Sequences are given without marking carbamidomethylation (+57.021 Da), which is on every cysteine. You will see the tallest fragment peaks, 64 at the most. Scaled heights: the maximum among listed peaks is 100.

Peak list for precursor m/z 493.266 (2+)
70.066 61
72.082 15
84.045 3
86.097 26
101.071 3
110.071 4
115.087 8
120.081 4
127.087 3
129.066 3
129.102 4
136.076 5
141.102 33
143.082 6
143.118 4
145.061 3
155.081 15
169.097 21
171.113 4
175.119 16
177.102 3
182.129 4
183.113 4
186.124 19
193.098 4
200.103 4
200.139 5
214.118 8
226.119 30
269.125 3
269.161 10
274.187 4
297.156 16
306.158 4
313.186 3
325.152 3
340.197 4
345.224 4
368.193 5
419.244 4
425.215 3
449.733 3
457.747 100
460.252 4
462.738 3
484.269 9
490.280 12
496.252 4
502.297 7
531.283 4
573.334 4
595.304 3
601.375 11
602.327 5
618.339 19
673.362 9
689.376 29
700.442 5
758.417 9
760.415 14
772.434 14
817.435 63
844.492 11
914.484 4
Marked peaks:
- y1, 175.119
- y2, 306.158
- y3, 419.244
- y4, 490.280
- y5, 618.339
- y6, 689.376
- y7, 760.415
- y8, 817.435
- y9, 914.484
- y9++, 457.747
- b2, 169.097
- b3, 226.119
- b4, 297.156
- b5, 368.193
- b6, 496.252
- a2, 141.102
- a4, 269.161
- a5, 340.197
- int(AA-CO), 115.087
- int(PG-CO), 127.087
- int(GA), 129.066
- int(AA), 143.082
- int(PG), 155.081
- int(AQ), 200.103
- int(PGAAQ), 425.215
- imm(P), 70.066
- imm(Q-NH3), 84.045
- imm(L/I), 86.097
- imm(Q), 101.071
Proposed sequence: APGAAQALMR
Conf.: 99%
Matched intensity: 72%; Backbone bonds with an ion: 9 of 9; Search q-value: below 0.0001
Looks chimeric with: NVVAAGLADR [z=2] - b2 214.118, b3 313.186, y6 602.327, y7 673.362, y8 772.434

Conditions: The sample under study is from Methylocystis hydrogenophila. Recorded for this sample: strain: SC2; material: cells. For digestion, trypsin was used. Instrument: Q Exactive.